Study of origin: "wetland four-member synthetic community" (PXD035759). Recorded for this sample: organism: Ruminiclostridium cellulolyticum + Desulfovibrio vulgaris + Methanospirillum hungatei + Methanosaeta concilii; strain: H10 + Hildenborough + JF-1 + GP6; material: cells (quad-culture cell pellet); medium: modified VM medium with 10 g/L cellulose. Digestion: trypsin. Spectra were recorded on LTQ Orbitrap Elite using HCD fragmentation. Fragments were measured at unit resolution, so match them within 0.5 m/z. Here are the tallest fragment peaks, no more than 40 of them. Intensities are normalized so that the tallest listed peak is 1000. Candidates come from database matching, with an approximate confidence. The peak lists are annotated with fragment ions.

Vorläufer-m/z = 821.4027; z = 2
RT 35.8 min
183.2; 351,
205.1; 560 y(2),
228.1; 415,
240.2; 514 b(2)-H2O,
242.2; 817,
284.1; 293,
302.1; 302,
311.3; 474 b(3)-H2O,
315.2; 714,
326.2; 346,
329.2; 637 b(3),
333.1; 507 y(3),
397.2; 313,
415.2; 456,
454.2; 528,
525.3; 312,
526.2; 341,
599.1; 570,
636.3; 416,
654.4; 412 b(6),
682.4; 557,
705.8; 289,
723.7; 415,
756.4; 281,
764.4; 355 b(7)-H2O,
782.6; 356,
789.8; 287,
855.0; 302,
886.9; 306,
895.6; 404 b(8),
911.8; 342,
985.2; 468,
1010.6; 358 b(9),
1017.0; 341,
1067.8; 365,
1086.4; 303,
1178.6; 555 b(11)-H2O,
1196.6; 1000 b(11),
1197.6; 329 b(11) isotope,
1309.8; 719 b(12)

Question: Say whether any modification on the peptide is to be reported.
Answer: Nope.

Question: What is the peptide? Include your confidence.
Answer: EKAPDLQLDGELQAD (very strong, 99%)

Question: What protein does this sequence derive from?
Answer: Phosphate acetyltransferase (Ccel_2137, B8I448, Ruminiclostridium cellulolyticum), residues 232 to 246.

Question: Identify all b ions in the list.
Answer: b3, b6, b8, b9, b11 and b12.